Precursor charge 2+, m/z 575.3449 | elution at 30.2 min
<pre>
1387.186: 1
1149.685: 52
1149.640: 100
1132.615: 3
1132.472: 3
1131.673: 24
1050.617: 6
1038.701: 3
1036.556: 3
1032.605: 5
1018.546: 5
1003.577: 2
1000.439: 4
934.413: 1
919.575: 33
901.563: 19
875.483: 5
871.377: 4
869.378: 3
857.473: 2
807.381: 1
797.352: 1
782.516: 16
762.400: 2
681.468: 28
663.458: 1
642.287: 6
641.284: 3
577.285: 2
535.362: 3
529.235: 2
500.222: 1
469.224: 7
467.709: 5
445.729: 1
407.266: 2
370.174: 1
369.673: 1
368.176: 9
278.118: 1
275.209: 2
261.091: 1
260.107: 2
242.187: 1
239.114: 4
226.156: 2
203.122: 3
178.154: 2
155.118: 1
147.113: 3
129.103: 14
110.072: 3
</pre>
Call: VMHTPPVLKK
Confidence: very high
Modified residues: none; Elemental formula: C53H92N14O12S; Theoretical neutral mass: 1148.6740 Da; Intensity explained: 53%; Backbone bonds with an ion: 7 of 9; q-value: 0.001; Protein: Proliferation marker protein Ki-67 (MKI67, P46013); Position in protein: 540-549; Species: Homo sapiens; Neutral mass: 1148.675 Da
Assignments: 1149.685 parent, 919.575 y8, 681.468 y6, 901.563 y8-H2O, 782.516 y7, 129.103 y1-H2O, 368.176 b3, 469.224 b4, 1050.617 y9, 1032.605 y9-H2O, 875.483 b8, 535.362 internal PPVLK, 110.072 imm H, 203.122 a2, 147.113 y1, 857.473 b8-H2O, 275.209 y2, 762.400 b7, 1003.577 b9, 407.266 internal PPVL

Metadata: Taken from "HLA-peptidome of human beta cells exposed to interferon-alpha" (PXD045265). The sample analysed here came from Homo sapiens. Sample details: strain: ECN90 beta-cell line; material: pancreatic beta cells; treatment: interferon-alpha; fraction: odd HPLC fractions pool. Sample preparation did not include digestion with a protease. Spectrometer: Q Exactive HF.